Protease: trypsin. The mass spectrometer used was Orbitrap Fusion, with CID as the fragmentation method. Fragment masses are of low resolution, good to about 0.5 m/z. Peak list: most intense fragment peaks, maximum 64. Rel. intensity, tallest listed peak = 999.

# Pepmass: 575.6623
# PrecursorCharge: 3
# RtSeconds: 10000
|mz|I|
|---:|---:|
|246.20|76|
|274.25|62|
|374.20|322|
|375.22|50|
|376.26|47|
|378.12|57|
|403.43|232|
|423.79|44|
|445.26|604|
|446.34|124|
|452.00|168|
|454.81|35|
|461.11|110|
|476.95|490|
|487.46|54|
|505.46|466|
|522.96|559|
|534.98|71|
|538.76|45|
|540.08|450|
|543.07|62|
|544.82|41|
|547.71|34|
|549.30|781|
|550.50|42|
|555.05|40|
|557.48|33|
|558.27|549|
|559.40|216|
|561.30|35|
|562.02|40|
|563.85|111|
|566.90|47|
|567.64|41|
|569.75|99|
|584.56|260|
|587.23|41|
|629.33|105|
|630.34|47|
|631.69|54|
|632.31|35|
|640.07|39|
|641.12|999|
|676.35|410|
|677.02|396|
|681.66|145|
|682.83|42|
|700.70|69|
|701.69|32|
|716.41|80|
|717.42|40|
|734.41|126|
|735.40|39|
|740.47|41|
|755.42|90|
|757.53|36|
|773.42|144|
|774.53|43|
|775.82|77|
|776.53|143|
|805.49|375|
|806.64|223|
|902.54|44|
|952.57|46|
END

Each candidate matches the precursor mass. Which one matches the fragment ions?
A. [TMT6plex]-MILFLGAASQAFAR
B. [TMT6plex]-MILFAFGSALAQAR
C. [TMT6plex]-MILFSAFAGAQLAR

Answer: B ([TMT6plex]-MILFAFGSALAQAR).

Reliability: very strong
Fragment assignments:
m/z 641.12: b10++
m/z 549.30: b8++
m/z 445.26: y4
m/z 558.27: y5
m/z 476.95: b6++
m/z 505.46: b7++
m/z 540.08: b8-H2O++
m/z 676.35: b11++
m/z 805.49: b5
m/z 374.20: y3
m/z 584.56: b9++
m/z 403.43: b5++
m/z 806.64: b5 13C
m/z 773.42: y8
m/z 734.41: b4
m/z 461.11: y9++
m/z 629.33: y6
m/z 755.42: y8-H2O
m/z 246.20: y2
m/z 375.22: y3 13C
m/z 630.34: y6 13C
m/z 952.57: b6
m/z 774.53: y8 13C
m/z 740.47: b12++
m/z 735.40: b4 13C